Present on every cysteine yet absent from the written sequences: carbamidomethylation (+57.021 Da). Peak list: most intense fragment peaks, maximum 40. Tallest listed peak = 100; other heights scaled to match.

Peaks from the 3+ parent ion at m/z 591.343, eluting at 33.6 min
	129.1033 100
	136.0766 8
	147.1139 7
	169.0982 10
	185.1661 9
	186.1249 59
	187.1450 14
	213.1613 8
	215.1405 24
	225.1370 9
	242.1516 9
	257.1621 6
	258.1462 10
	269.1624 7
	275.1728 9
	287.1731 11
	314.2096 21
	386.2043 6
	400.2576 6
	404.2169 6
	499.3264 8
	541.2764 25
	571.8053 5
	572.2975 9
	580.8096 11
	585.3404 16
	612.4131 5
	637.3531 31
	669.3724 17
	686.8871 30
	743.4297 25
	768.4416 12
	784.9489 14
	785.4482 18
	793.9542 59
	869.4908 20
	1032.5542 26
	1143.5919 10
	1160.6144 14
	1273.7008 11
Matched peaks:
mz,ion
129.1033,y1-H2O
186.1249,b2
793.9542,y13++
637.3531,y10++
686.8871,y11++
1032.5542,y8
541.2764,y4
743.4297,y12++
215.1405,internal-TL
314.2096,internal-TLV
869.4908,y7
785.4482,y13-NH3++
669.3724,y5
585.3404,prec-H2O+++
784.9489,y13-H2O++
187.1450,internal-TL-CO
1160.6144,y9
768.4416,y6
580.8096,y9++
287.1731,b3
1273.7008,y10
258.1462,y2-NH3
1143.5919,y9-NH3
169.0982,b2-NH3
242.1516,internal-IQ
275.1728,y2
185.1661,internal-LV-CO
572.2975,y9-NH3++
136.0766,immonium Y
213.1613,internal-LV
499.3264,b5
269.1624,b3-H2O
147.1139,y1
257.1621,y2-H2O
400.2576,b4
386.2043,y3-H2O
404.2169,y3
612.4131,b6
571.8053,y9-H2O++
Top candidate: GKTLVIQYTVKHEQK
Probability correct: 99%
Competing matches: none found
Theoretical neutral mass: 1770.9992 Da; Bond coverage: 13 of 14; Protein's organism: Homo sapiens; Precursor neutral mass: 1771.007 Da

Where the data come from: Species of origin: Homo sapiens. Enzymatic digestion was performed using trypsin. Precursors were fragmented using HCD.